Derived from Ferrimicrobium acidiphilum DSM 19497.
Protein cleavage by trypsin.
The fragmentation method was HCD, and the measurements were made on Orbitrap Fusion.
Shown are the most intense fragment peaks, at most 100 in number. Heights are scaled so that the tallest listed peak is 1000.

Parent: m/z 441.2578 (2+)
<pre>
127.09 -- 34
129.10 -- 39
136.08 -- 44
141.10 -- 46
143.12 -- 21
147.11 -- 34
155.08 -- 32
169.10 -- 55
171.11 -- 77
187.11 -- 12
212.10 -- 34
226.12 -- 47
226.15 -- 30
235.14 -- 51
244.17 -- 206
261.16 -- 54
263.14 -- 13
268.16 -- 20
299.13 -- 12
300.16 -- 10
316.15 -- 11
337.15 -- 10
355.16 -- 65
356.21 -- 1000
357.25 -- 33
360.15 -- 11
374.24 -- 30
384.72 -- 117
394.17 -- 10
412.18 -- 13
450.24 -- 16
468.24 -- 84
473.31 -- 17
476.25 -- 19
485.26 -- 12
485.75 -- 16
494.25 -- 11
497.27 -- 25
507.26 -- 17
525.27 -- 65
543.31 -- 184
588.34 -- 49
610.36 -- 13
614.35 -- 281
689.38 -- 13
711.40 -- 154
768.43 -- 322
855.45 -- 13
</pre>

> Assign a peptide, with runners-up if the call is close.
LGPAGEIPK
P(correct): 99%
Alternative assignments: -

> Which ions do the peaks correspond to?
int(GP-CO) at 127.09, y1-H2O at 129.10, int(PA-CO) at 141.10, a2 at 143.12, y1 at 147.11, int(GP) at 155.08, int(PA) at 169.10, b2 at 171.11, int(GPA) at 226.12, y2-H2O at 226.15, y2 at 244.17, b3 at 268.16, int(GEI) at 300.16, int(PAGE) at 355.16, y7++ at 356.21, y3 at 357.25, y8++ at 384.72, int(PAGEI) at 468.24, a6 at 497.27, b6-H2O at 507.26, b6 at 525.27, y5 at 543.31, y6 at 614.35, y7 at 711.40, y8 at 768.43

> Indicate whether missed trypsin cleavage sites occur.
No missed cleavages.

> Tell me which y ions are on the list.
y1, y2, y3, y5, y6, y7 and y8.

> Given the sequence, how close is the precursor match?
Calculated m/z 441.2582 implies an error of -0.9 ppm.